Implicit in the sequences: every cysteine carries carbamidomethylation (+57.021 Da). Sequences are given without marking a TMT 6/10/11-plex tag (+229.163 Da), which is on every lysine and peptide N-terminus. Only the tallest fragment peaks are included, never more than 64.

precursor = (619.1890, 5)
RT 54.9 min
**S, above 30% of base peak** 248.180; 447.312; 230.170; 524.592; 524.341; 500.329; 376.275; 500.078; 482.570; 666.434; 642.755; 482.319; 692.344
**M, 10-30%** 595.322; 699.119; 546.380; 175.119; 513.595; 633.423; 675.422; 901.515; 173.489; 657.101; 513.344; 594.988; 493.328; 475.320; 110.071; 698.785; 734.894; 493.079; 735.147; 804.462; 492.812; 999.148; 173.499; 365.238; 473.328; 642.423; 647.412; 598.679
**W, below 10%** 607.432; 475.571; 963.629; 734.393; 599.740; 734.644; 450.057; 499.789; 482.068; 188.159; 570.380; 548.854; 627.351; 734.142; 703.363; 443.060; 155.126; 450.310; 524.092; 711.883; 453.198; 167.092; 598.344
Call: KVVAKPKEEAPPPEEVAK
Assignment confidence: very high
Elemental formula: C128[13C]20H248N27[15N]5O37 | Error: +1.8 ppm | Intensity explained: 34% | Cleavages seen: 11 of 17 | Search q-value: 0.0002 | Organism: Sus scrofa | Precursor neutral mass: 3090.909 Da
Interpreted peaks:
- 230.170: whole tag
- 376.275: y(1)
- 447.312: y(2)
- 453.198: PPEE internal
- 499.789: y(7)²⁺
- 546.380: y(3)
- 599.740: b(8)³⁺
- 607.432: b(5)²⁺
- 642.755: b(9)³⁺
- 666.434: b(10)³⁺
- 675.422: y(4)
- 698.785: b(11)³⁺
- 699.119: b(11)³⁺ M+1
- 804.462: y(5)
- 901.515: y(6)
- 963.629: b(9)²⁺
- 999.148: b(10)²⁺

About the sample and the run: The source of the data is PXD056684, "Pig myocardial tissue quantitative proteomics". Derived from Sus scrofa domesticus. Myocardial proteins were digested with trypsin on 30K filters and labelled with TMT10plex. Peptides were separated on a 50 cm C18 nano-column with a 300 min gradient and analysed on an Orbitrap Fusion by DDA with HCD fragmentation. The sample: strain: Large White; material: myocardial tissue. Protein cleavage by trypsin. Fragmentation: HCD; instrument: Orbitrap Fusion.